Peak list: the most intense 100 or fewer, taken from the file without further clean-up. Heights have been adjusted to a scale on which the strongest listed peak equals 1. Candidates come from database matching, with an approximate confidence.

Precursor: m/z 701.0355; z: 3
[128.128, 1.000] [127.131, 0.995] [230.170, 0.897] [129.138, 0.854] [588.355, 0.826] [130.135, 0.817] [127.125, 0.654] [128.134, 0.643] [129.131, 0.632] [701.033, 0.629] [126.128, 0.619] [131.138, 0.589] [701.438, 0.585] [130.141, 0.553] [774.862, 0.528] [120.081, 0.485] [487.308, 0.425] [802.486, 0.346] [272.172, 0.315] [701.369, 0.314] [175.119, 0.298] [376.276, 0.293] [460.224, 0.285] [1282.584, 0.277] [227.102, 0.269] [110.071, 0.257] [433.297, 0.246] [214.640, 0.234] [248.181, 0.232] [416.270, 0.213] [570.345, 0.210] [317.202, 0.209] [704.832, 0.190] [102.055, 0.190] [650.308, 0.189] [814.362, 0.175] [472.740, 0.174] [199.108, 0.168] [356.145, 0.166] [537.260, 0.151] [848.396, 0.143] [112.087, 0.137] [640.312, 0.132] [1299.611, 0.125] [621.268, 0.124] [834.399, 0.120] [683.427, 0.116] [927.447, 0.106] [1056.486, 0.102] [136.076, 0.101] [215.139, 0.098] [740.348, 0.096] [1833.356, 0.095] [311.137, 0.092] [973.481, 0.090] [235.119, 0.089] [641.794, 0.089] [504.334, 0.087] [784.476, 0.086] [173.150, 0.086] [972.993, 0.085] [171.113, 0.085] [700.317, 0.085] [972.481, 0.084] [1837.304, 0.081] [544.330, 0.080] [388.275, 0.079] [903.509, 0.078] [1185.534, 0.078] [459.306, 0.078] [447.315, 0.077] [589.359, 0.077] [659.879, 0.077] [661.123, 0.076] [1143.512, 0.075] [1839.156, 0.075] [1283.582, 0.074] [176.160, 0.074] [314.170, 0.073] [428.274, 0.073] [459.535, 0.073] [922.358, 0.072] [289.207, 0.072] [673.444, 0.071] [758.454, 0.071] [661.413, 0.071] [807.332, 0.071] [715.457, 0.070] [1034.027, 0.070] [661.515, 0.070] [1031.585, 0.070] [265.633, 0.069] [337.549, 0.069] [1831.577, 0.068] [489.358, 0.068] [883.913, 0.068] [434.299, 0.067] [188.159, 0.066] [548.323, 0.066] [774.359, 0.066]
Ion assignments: 175.119 [y1 +R], 272.172 [y2 +P], 428.274 [y3 +R], 214.640 [y3^2], 472.740 [y7^2], 537.260 [y8^2 +E], 1299.611 [y10 +PE], 650.308 [y10^2], 317.202 [b1 +(+229.16)-S], 416.270 [b2 +V], 487.308 [b3 +A], 588.355 [b4 +T], 802.486 [b6 +IT], 814.362 [y6-17], 927.447 [y7-17], 1056.486 [y8-17], 1185.534 [y9-17], 1282.584 [y10-17], 641.794 [y10-17^2], 570.345 [b4-18], 683.427 [b5-18], 784.476 [b6-18], 289.207 [a1], 388.275 [a2], 701.033 [precursor^3], 356.145 [internal PEE], 102.055 [Imm-E], 112.087 [Imm-R-17], 230.170 [whole tag], 126.128 [reporter], 127.125 [reporter], 127.131 [reporter], 128.128 [reporter], 128.134 [reporter], 129.131 [reporter], 129.138 [reporter], 130.135 [reporter], 130.141 [reporter], 131.138 [reporter], 589.359 [b4 13C], 701.369 [precursor^3 13C], 1283.582 [y10-17 13C]
Shortlist:
1. (+229.16)-SVATITPEELNC(+57.02)ERPR | 99%
Mods: a TMT 6/10/11-plex tag on the N-terminus and carbamidomethylation on C12 | Explained intensity: 67% | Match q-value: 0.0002 | Neutral mass: 2100.085 Da | Residues whose order the peaks leave open: I5-T6, P7-E8, L10-E13

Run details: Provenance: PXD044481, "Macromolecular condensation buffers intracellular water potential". Source species: Mus musculus. Recorded for this sample: material: primary lung fibroblasts; tmt channels: control, hypoosmotic, hyperosmotic, low temperature, high temperature (duplicates) mixed in one run. Proteolysis: trypsin. The fragmentation method was HCD, and the measurements were made on Q Exactive.